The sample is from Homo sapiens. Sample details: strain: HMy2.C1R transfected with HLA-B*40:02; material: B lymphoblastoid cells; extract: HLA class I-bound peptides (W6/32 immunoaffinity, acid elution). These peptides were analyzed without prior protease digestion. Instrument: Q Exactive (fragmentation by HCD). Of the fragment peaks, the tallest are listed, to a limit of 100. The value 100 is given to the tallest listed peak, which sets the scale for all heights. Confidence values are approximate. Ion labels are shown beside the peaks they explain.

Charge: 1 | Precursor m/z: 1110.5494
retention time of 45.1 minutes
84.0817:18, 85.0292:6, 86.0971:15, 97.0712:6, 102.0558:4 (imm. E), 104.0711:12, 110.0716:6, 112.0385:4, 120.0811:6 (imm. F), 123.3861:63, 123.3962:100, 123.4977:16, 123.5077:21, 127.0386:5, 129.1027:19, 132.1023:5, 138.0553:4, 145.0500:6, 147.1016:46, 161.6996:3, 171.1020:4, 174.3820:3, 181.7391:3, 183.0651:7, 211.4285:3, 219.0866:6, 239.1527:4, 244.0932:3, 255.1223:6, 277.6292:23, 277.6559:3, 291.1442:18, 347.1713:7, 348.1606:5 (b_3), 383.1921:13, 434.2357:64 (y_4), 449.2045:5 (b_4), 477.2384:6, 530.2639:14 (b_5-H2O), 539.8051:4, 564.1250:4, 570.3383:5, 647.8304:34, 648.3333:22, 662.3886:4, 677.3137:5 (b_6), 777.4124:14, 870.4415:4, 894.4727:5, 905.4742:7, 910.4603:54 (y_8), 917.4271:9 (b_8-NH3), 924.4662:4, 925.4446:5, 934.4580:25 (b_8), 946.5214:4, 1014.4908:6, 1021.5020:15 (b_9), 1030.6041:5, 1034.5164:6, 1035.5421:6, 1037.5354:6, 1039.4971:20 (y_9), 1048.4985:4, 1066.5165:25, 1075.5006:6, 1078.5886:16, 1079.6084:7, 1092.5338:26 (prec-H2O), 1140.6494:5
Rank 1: AEFTVETRSA
Certainty: good
Formula: C47H75N13O18; Monoisotopic mass: 1109.5353 Da; Precursor mass error: +6.1 ppm; Intensity explained: 27%; Bonds covered: 7 of 9; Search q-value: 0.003; Protein match: Filamin-A (FLNA, P21333); Residues: 302-311; Species: Homo sapiens; Precursor neutral mass: 1109.542 Da